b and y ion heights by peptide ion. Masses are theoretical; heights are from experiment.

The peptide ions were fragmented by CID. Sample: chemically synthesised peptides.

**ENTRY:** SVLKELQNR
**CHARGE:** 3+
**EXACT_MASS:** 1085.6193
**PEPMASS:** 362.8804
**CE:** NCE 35
Ion m/z | Height (%) | assignment
----- | ----- | -----
175.119 | 1 | y1
187.108 | 9 | b2
209.114 | 1 | y3²⁺
214.647 | 1 | b4²⁺
265.656 | 1 | y4²⁺
279.168 | 1 | b5²⁺
289.162 | 1 | y2
300.192 | 1 | b3
330.177 | 1 | y5²⁺
335.710 | 1 | b6²⁺
394.225 | 3 | y6²⁺
399.740 | 1 | b7²⁺
417.220 | 1 | y3
428.287 | 1 | b4
450.767 | 100 | y7²⁺
500.301 | 1 | y8²⁺
530.305 | 1 | y4
557.329 | 1 | b5
659.347 | 1 | y5
670.413 | 1 | b6
787.442 | 1 | y6
798.472 | 1 | b7

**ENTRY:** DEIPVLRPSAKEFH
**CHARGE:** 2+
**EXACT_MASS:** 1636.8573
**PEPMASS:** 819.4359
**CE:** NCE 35
Ion m/z | Height (%) | assignment
----- | ----- | -----
245.077 | 5 | b2
303.145 | 11 | y2
358.161 | 7 | b3
408.206 | 2 | y7²⁺
412.237 | 3 | b7²⁺
432.188 | 6 | y3
455.214 | 4 | b4
460.764 | 1 | b8²⁺
486.257 | 3 | y8²⁺
504.280 | 3 | b9²⁺
554.282 | 4 | b5
560.283 | 17 | y4
592.333 | 4 | y10²⁺
603.846 | 4 | b11²⁺
631.320 | 26 | y5
640.859 | 78 | y11²⁺
667.366 | 13 | b6
668.367 | 19 | b12²⁺
697.401 | 100 | y12²⁺
718.352 | 14 | y6
741.901 | 44 | b13²⁺
761.922 | 97 | y13²⁺
823.467 | 5 | b7
920.520 | 6 | b8
971.506 | 15 | y8
1007.552 | 5 | b9
1078.589 | 11 | b10
1084.590 | 10 | y9
1183.658 | 4 | y10
1206.684 | 26 | b11
1280.711 | 38 | y11
1335.727 | 25 | b12
1393.795 | 1 | y12
1482.795 | 44 | b13

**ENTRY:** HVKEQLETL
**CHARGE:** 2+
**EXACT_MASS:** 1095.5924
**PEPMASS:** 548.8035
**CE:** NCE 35
Ion m/z | Height (%) | assignment
----- | ----- | -----
233.150 | 38 | y2
237.135 | 43 | b2
247.640 | 2 | b4²⁺
311.669 | 6 | b5²⁺
362.192 | 7 | y3
365.230 | 4 | b3
368.211 | 8 | b6²⁺
432.732 | 59 | b7²⁺
480.274 | 1 | y8²⁺
483.256 | 100 | b8²⁺
494.272 | 5 | b4
603.335 | 3 | y5
622.331 | 16 | b5
732.377 | 3 | y6
735.415 | 38 | b6
860.472 | 70 | y7
864.457 | 73 | b7
959.541 | 20 | y8
965.505 | 3 | b8

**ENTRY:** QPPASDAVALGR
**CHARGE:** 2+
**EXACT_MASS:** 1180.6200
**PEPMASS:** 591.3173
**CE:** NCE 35
Ion m/z | Height (%) | assignment
----- | ----- | -----
175.119 | 2 | y1
226.119 | 1 | b2
232.140 | 85 | y2
345.224 | 27 | y3
351.201 | 1 | y7²⁺
394.208 | 1 | b4
394.717 | 1 | y8²⁺
416.262 | 75 | y4
430.235 | 1 | y9²⁺
478.762 | 100 | y10²⁺
481.241 | 1 | b5
515.330 | 15 | y5
527.288 | 6 | y11²⁺
586.367 | 7 | y6
596.267 | 1 | b6
667.305 | 1 | b7
701.394 | 19 | y7
766.373 | 1 | b8
788.426 | 13 | y8
837.410 | 1 | b9
859.463 | 2 | y9
950.494 | 9 | b10
956.516 | 19 | y10
1007.516 | 1 | b11
1053.569 | 1 | y11

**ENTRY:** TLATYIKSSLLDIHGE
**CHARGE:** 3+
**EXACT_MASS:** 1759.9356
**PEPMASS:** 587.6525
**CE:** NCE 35
Ion m/z | Height (%) | assignment
----- | ----- | -----
171.574 | 1 | y3²⁺
205.082 | 1 | y2
215.139 | 7 | b2
228.116 | 1 | y4²⁺
285.630 | 1 | y5²⁺
286.176 | 2 | b3
342.141 | 2 | y3
342.172 | 2 | y6²⁺
387.224 | 1 | b4
396.237 | 1 | b7²⁺
398.714 | 1 | y7²⁺
439.753 | 1 | b8²⁺
442.230 | 1 | y8²⁺
455.225 | 3 | y4
483.269 | 1 | b9²⁺
485.746 | 1 | y9²⁺
539.811 | 4 | b10²⁺
549.793 | 3 | y10²⁺
550.287 | 3 | b5
570.252 | 10 | y5
596.353 | 1 | b11²⁺
606.335 | 4 | y11²⁺
653.866 | 2 | b12²⁺
663.371 | 2 | b6
683.336 | 6 | y6
687.867 | 4 | y12²⁺
710.408 | 1 | b13²⁺
738.391 | 16 | y13²⁺
773.909 | 100 | y14²⁺
778.938 | 1 | b14²⁺
791.466 | 1 | b7
796.420 | 1 | y7
807.448 | 1 | b15²⁺
830.451 | 1 | y15²⁺
878.498 | 1 | b8
883.452 | 1 | y8
965.530 | 1 | b9
970.484 | 1 | y9
1078.614 | 1 | b10
1098.579 | 1 | y10
1191.698 | 1 | b11
1306.725 | 1 | b12
1374.726 | 1 | y12

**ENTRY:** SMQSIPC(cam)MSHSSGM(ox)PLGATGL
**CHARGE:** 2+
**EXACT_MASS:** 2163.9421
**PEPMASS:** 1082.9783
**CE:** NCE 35
Ion m/z | Height (%) | assignment
----- | ----- | -----
347.138 | 2 | b3
361.208 | 1 | y4
418.230 | 2 | y5
434.170 | 2 | b4
531.314 | 1 | y6
547.254 | 6 | b5
572.277 | 1 | y12²⁺
580.238 | 1 | b10²⁺
628.366 | 26 | y7
644.307 | 1 | b6
667.270 | 1 | b12²⁺
681.313 | 1 | y14²⁺
695.781 | 1 | b13²⁺
761.328 | 1 | y15²⁺
769.299 | 1 | b14²⁺
775.402 | 2 | y8
804.338 | 1 | b7
809.855 | 9 | y16²⁺
817.825 | 1 | b15²⁺
832.423 | 4 | y9
866.397 | 4 | y17²⁺
874.367 | 5 | b16²⁺
902.878 | 6 | b17²⁺
909.913 | 1 | y18²⁺
919.455 | 2 | y10
935.378 | 2 | b8
938.396 | 18 | b18²⁺
973.942 | 8 | y19²⁺
1006.487 | 3 | y11
1017.431 | 14 | b20²⁺
1022.410 | 1 | b9
1039.462 | 1 | y20²⁺
1143.546 | 4 | y12
1159.469 | 2 | b10
1230.578 | 6 | y13
1246.501 | 3 | b11
1333.533 | 4 | b12
1361.619 | 2 | y14
1390.555 | 3 | b13
1521.649 | 2 | y15
1537.590 | 41 | b14
1618.702 | 100 | y16
1634.643 | 1 | b15
1731.786 | 2 | y17
1747.727 | 13 | b16
1804.749 | 2 | b17
1818.818 | 1 | y18
1875.786 | 1 | b18

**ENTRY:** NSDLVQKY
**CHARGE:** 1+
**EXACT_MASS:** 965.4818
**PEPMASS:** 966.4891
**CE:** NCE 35
Ion m/z | Height (%) | assignment
----- | ----- | -----
310.176 | 12 | y2
317.109 | 31 | b3
430.193 | 74 | b4
438.235 | 50 | y3
529.262 | 100 | b5
537.303 | 38 | y4
650.387 | 90 | y5
657.320 | 81 | b6
765.414 | 31 | y6
785.415 | 45 | b7
852.446 | 15 | y7

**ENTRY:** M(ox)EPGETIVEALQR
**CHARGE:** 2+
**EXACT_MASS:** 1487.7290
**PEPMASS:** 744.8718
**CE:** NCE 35
Ion m/z | Height (%) | assignment
----- | ----- | -----
277.085 | 6 | b2
303.178 | 3 | y2
358.208 | 1 | y6²⁺
374.138 | 1 | b3
416.262 | 4 | y3
431.159 | 1 | b4
465.274 | 1 | y8²⁺
487.299 | 9 | y4
558.306 | 1 | y10²⁺
560.202 | 5 | b5
606.833 | 100 | y11²⁺
616.341 | 13 | y5
661.250 | 3 | b6
671.354 | 1 | y12²⁺
715.410 | 19 | y6
774.334 | 5 | b7
828.494 | 8 | y7
873.402 | 6 | b8
929.541 | 15 | y8
1002.445 | 4 | b9
1058.584 | 2 | y9
1073.482 | 3 | b10
1115.605 | 2 | y10
1186.566 | 2 | b11
1212.658 | 42 | y11
1314.625 | 1 | b12
1341.701 | 1 | y12

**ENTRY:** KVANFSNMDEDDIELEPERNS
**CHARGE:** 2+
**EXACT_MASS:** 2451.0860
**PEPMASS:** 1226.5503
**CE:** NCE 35
Ion m/z | Height (%) | assignment
----- | ----- | -----
376.194 | 5 | y3
413.251 | 1 | b4
505.237 | 1 | y4
560.319 | 4 | b5
601.288 | 1 | y10²⁺
602.289 | 100 | y5
626.269 | 2 | b11²⁺
647.351 | 4 | b6
723.323 | 1 | y12²⁺
731.332 | 34 | y6
740.325 | 1 | b13²⁺
761.394 | 5 | b7
844.416 | 38 | y7
846.357 | 4 | y14²⁺
861.388 | 1 | b15²⁺
892.435 | 11 | b8
903.378 | 2 | y15²⁺
946.894 | 1 | y16²⁺
973.458 | 48 | y8
974.436 | 17 | b17²⁺
1007.461 | 46 | b9
1020.429 | 1 | y17²⁺
1077.450 | 3 | y18²⁺
1086.543 | 80 | y9
1112.969 | 2 | y19²⁺
1117.008 | 7 | b19²⁺
1136.504 | 10 | b10
1162.503 | 25 | y20²⁺
1174.029 | 33 | b20²⁺
1201.570 | 55 | y10
1251.531 | 34 | b11
1316.596 | 22 | y11
1366.558 | 50 | b12
1445.639 | 54 | y12
1479.642 | 18 | b13
1560.666 | 30 | y13
1608.685 | 18 | b14
1691.707 | 15 | y14
1721.769 | 19 | b15
1805.749 | 15 | y15
1850.811 | 56 | b16
1892.781 | 26 | y16
1947.864 | 1 | b17

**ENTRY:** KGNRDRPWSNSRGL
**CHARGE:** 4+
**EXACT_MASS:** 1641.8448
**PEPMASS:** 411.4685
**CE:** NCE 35
Ion m/z | Height (%) | assignment
----- | ----- | -----
132.102 | 1 | y1
150.587 | 1 | b3²⁺
173.116 | 1 | y3²⁺
186.124 | 1 | b2
189.123 | 1 | y2
191.103 | 1 | b5³⁺
216.632 | 1 | y4²⁺
243.137 | 1 | b6³⁺
273.653 | 1 | y5²⁺
286.151 | 1 | b5²⁺
300.167 | 1 | b3
317.169 | 2 | y6²⁺
345.224 | 1 | y3
358.193 | 1 | y9³⁺
364.202 | 1 | b6²⁺
366.525 | 1 | b9³⁺
412.728 | 1 | b7²⁺
432.257 | 3 | y4
433.550 | 1 | b11³⁺
448.569 | 1 | y11³⁺
458.735 | 1 | y8²⁺
485.583 | 1 | b12³⁺
486.583 | 3 | y12³⁺
504.591 | 3 | b13³⁺
505.591 | 100 | y13³⁺
505.768 | 100 | b8²⁺
536.786 | 3 | y9²⁺
546.299 | 2 | y5
549.284 | 1 | b9²⁺
571.295 | 1 | b5
594.299 | 1 | y10²⁺
606.305 | 1 | b10²⁺
633.331 | 1 | y6
649.821 | 1 | b11²⁺
672.350 | 1 | y11²⁺
727.396 | 1 | b6
729.371 | 1 | y12²⁺
757.882 | 1 | y13²⁺
819.411 | 1 | y7
916.464 | 1 | y8

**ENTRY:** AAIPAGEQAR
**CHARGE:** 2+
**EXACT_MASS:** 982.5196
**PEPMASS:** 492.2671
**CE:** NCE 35
Ion m/z | Height (%) | assignment
----- | ----- | -----
143.081 | 1 | b2
175.119 | 1 | y1
246.156 | 1 | y2
256.166 | 14 | b3
280.643 | 1 | y5²⁺
316.162 | 1 | y6²⁺
353.218 | 1 | b4
364.688 | 100 | y7²⁺
374.215 | 1 | y3
421.230 | 16 | y8²⁺
424.255 | 2 | b5
456.749 | 1 | y9²⁺
481.277 | 1 | b6
503.257 | 1 | y4
560.279 | 4 | y5
610.320 | 1 | b7
631.316 | 2 | y6
728.369 | 66 | y7
738.378 | 1 | b8
809.415 | 1 | b9
841.453 | 1 | y8
912.490 | 1 | y9

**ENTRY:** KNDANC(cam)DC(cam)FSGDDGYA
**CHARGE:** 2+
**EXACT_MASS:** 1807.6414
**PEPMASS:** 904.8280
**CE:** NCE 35
Ion m/z | Height (%) | assignment
----- | ----- | -----
253.118 | 1 | y2
310.140 | 1 | y3
358.172 | 2 | b3
425.167 | 2 | y4
429.209 | 6 | b4
540.194 | 1 | y5
543.252 | 5 | b5
563.208 | 1 | b9²⁺
597.215 | 7 | y6
606.724 | 1 | b10²⁺
635.235 | 1 | b11²⁺
684.247 | 22 | y7
692.748 | 2 | b12²⁺
703.283 | 10 | b6
750.262 | 11 | b13²⁺
778.772 | 19 | b14²⁺
818.310 | 19 | b7
831.316 | 16 | y8
860.304 | 100 | b15²⁺
978.340 | 19 | b8
991.346 | 12 | y9
1106.373 | 8 | y10
1125.409 | 47 | b9
1212.441 | 29 | b10
1266.404 | 10 | y11
1269.462 | 7 | b11
1380.447 | 10 | y12
1384.489 | 13 | b12
1451.484 | 2 | y13
1499.516 | 10 | b13
1556.538 | 10 | b14
1566.511 | 2 | y14
1680.554 | 1 | y15
1719.601 | 1 | b15